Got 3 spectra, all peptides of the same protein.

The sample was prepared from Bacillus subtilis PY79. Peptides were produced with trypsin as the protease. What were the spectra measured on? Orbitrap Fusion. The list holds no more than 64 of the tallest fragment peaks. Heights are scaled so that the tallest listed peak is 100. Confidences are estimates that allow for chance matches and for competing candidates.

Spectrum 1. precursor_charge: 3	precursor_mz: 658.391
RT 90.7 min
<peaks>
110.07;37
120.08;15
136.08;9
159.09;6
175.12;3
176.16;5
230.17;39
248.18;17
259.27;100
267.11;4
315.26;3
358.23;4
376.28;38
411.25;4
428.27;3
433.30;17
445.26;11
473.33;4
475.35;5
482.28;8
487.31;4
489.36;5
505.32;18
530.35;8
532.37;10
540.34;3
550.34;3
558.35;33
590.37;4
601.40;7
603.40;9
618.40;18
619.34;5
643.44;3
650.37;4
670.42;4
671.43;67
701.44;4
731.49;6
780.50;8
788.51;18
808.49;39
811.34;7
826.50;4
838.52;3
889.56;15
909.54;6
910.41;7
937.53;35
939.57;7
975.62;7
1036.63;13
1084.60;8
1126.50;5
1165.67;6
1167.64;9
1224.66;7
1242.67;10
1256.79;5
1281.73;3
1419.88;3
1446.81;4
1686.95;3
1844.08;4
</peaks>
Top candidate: [+229.1629]-QSIIHEFTGLLEK[+229.1629]
Confidence in the match: 90%
Alternatives: n/a
Ions assigned: 376.28 y1+ +K[+229.1629]; 505.32 y2+ +E; 618.40 y3+ +L; 731.49 y4+ +L; 788.51 y5+ +G; 889.56 y6+ +T; 1036.63 y7+ +F; 1165.67 y8+ +E; 358.23 b1+ +[+229.1629]-Q; 445.26 b2+ +S; 558.35 b3+ +I; 671.43 b4+ +I; 808.49 b5+ +H; 937.53 b6+ +E; 1084.60 b7+ +F; 1242.67 b9+ +TG; 487.31 y2-H2O+; 540.34 b3-H2O+; 1167.64 b8-H2O+; 1224.66 b9-H2O+; 530.35 a3+; 643.44 a4+; 780.50 a5+; 909.54 a6+; 267.11 int. HE; 110.07 imm H; 120.08 imm F; 230.17 intact tag

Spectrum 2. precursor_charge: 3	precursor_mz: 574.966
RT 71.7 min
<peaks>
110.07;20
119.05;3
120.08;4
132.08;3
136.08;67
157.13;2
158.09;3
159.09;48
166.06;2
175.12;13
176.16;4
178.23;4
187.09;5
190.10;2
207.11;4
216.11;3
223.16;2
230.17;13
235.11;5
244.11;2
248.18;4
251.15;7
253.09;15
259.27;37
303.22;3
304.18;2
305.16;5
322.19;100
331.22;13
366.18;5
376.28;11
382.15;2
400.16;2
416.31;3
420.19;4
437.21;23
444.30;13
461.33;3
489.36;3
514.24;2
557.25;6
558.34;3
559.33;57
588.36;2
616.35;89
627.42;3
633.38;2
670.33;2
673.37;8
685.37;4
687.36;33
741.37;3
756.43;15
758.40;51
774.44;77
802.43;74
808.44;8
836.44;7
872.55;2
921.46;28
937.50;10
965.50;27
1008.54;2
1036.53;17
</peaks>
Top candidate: [+229.1629]-TLDGWYALHDFR
Confidence in the match: 99%
Alternatives: n/a
Ions assigned: 175.12 y1+ +R; 322.19 y2+ +F; 437.21 y3+ +D; 687.36 y5+ +LH; 758.40 y6+ +A; 921.46 y7+ +Y; 331.22 b1+ +[+229.1629]-T; 444.30 b2+ +L; 559.33 b3+ +D; 616.35 b4+ +G; 802.43 b5+ +W; 965.50 b6+ +Y; 1036.53 b7+ +A; 158.09 y1-NH3+; 304.18 y2-H2O+; 305.16 y2-NH3+; 420.19 y3-NH3+; 557.25 y4-NH3+; 670.33 y5-NH3+; 741.37 y6-NH3+; 303.22 a1+; 416.31 a2+; 588.36 a4+; 774.44 a5+; 937.50 a6+; 1008.54 a7+; 207.11 int. YA-CO; 216.11 int. GW-CO; 223.16 int. LH-CO; 235.11 int. YA; 244.11 int. GW; 251.15 int. LH; 253.09 int. HD; 366.18 int. LHD; 400.16 int. HDF; 110.07 imm H; 120.08 imm F; 136.08 imm Y; 159.09 imm W; 230.17 intact tag

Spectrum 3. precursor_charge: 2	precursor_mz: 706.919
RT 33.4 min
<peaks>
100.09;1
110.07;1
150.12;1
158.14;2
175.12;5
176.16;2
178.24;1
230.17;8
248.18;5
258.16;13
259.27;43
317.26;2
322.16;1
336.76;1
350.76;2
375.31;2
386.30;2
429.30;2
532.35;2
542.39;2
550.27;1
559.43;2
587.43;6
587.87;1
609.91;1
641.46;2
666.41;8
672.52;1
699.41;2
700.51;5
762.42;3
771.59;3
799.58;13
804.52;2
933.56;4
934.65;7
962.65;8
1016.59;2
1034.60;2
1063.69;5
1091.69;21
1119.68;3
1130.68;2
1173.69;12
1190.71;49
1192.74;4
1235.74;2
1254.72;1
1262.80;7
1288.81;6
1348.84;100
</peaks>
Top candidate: [+229.1629]-K[+229.1629]LVYEM[+15.9949]R
Confidence in the match: 99%
Alternatives: n/a
Ions assigned: 175.12 y1+ +R; 322.16 y2+ +M[+15.9949]; 587.43 b1+ +[+229.1629]-K[+229.1629]; 700.51 b2+ +L; 799.58 b3+ +V; 962.65 b4+ +Y; 1091.69 b5+ +E; 258.16 y2-CH4SO+; 550.27 y4-CH4SO+; 762.42 y6-CH4SO+; 559.43 a1+; 672.52 a2+; 771.59 a3+; 934.65 a4+; 1063.69 a5+; 230.17 intact tag

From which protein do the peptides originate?
Coproheme decarboxylase (chdC, P39645).

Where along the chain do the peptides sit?
TLDGWYALHDFR (13-24), QSIIHEFTGLLEK (40-52), KLVYEMR (217-223).

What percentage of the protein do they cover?
32 of 254 residues (13%).